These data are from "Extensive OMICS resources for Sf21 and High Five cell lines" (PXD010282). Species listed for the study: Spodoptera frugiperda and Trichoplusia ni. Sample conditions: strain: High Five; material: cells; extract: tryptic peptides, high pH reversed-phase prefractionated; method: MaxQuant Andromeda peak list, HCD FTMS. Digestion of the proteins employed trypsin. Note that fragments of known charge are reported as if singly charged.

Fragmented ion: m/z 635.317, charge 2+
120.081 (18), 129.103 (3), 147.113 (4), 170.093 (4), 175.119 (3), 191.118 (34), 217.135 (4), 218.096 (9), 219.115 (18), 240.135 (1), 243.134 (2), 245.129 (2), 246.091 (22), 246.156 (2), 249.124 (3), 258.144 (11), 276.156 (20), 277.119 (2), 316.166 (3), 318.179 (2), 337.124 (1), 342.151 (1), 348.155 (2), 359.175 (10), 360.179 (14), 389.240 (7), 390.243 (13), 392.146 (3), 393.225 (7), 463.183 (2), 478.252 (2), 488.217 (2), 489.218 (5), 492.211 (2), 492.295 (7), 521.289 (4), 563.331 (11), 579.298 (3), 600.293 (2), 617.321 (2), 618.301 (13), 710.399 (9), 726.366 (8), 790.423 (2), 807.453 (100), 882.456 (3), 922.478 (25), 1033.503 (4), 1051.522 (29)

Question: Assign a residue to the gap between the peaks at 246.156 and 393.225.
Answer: The peaks are 147.069 apart, matching phenylalanine (F) with residue mass 147.068.

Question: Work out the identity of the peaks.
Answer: 120.08 is imm. F, 175.12 is y1, 191.12 is a2, 217.14 is PF-CO internal, 219.12 is b2, 245.13 is PF internal, 246.16 is y2, 249.12 is FE-CO internal, 277.12 is FE internal, 316.17 is PFA internal, 318.18 is FAV internal, 348.16 is b3, 392.15 is FED internal, 393.23 is y3, 463.18 is b4, 492.30 is y4, 563.33 is y5, 710.40 is y6, 790.42 is y7-NH3, 807.45 is y7, 922.48 is y8, 1033.50 is y9-H2O, 1051.52 is y9

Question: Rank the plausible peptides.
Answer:
- AFEDPFAVFAR | very high, 99%

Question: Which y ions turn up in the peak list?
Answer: y1, y2, y3, y4, y5, y6, y7, y8 and y9.

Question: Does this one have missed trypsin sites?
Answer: No.